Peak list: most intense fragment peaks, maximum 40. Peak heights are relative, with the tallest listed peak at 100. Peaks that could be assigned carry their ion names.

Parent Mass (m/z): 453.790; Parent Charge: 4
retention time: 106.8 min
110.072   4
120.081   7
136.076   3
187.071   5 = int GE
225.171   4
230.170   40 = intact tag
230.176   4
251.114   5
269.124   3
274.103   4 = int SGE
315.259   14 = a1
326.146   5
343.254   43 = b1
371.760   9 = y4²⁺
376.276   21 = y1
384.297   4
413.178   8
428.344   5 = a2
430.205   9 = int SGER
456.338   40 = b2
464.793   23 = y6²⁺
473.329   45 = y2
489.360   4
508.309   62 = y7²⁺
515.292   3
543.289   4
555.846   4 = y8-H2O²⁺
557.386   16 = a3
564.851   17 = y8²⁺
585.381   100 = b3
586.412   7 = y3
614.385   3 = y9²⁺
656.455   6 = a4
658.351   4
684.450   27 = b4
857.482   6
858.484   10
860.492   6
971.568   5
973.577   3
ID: [TMT6plex]-LLEVLSGERLPK[TMT6plex]
Conf.: 50%
Other possibilities: [TMT6plex]-LLEVISGERLPK[TMT6plex] (50%)
Precursor neutral mass: 1811.131 Da

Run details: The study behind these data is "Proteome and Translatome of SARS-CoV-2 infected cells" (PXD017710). Biological source: Homo sapiens. Sample conditions: run type: fraction series; material: cells; fraction: 7. Protease: trypsin. Instrument used: Q Exactive HF. Fragmentation used: HCD.